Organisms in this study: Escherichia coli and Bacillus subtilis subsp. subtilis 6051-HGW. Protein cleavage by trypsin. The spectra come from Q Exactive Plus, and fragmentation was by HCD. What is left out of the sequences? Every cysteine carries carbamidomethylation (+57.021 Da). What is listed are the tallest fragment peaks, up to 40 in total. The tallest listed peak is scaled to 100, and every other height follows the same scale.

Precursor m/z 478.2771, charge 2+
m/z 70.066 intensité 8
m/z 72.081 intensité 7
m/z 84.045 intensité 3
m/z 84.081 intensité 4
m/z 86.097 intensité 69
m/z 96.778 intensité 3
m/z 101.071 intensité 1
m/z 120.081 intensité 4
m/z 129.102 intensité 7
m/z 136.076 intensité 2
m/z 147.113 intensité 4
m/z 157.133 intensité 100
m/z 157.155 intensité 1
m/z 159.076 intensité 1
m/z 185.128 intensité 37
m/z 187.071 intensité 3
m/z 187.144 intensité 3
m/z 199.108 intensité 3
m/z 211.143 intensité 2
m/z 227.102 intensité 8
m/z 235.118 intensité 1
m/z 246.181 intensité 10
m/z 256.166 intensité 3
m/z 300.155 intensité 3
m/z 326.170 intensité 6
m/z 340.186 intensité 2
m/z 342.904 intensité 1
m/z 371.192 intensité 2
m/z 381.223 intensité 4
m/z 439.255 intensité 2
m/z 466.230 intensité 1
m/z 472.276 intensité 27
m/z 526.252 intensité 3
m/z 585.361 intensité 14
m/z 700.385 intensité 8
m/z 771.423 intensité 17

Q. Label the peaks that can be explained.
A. y1+ (147.113); y2+ (246.181); y4+ (472.276); y5+ (585.361); y6+ (700.385); y7+ (771.423); b2+ (185.128); b3+ (256.166); b4+ (371.192); y1-H2O+ (129.102); a2+ (157.133); internal AD-CO (159.076); internal AD (187.071); internal PE-CO (199.108); internal LP (211.143); internal PE (227.102); internal LAD (300.155); internal DLP (326.170); internal LPE (340.186); internal LPEV (439.255); imm. P (70.066); imm. V (72.081); imm. E-H2O (84.045); imm. K-NH3 (84.081); imm. L/I (86.097)

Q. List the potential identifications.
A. ALADLPEVK
Conf.: confident, 99%
Competing matches: none close

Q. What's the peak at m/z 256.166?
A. That's b3+ at m/z 256.166, in other words the first 3 residues (ALA), charge 1+.